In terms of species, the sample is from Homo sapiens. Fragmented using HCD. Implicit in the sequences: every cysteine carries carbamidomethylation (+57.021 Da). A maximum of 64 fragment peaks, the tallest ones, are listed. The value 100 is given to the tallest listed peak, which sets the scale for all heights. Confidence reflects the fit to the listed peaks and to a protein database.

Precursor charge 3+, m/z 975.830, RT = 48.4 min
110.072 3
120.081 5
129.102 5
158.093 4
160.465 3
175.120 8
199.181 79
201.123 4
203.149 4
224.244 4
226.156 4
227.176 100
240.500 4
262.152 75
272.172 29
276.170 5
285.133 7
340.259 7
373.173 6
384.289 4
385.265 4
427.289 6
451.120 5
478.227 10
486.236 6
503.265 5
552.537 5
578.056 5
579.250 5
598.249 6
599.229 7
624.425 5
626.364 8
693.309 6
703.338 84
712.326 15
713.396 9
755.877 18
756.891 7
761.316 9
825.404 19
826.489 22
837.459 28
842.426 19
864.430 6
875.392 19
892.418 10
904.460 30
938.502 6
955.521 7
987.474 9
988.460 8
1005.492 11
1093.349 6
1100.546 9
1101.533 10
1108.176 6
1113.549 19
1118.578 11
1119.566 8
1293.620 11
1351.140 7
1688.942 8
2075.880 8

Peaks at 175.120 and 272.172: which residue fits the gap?
Between the peaks lies a gap of 97.052, matching proline (P), for which the residue mass is 97.053.

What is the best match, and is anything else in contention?
LLLSGDNELYPLSPGKDM[Oxidation]EPNGPSLPR (99%)

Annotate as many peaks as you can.
b2 (227.176) | a2 (199.181) | y17(2+) (904.460) | y2 (272.172) | y8 (837.459) | y10 (1113.549) | b8-17 (825.404) | b8 (842.426) | y14(2+) (755.877) | y24(2+) (1293.620) | b10 (1118.578) | b10-17 (1101.533) | b10-18 (1100.546) | b7 (713.396) | y1 (175.120) | y6 (626.364) | b3 (340.259) | b9 (955.521) | b4 (427.289) | int(LSGD) (373.173) | y5-18(2+) (276.170) | int(LS) (201.123) | y1-17 (158.093)

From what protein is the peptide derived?
Oxysterol-binding protein-related protein 5 (OSBPL5, Q9H0X9), residues 32 to 58.

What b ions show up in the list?
b2, b3, b4, b7, b8, b9 and b10.

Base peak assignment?
m/z 227.176 is assigned as b2, that is, the first 2 residues (LL), charge 1+.

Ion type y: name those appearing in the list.
y1, y2, y6, y8, y10, y14, y17 and y24.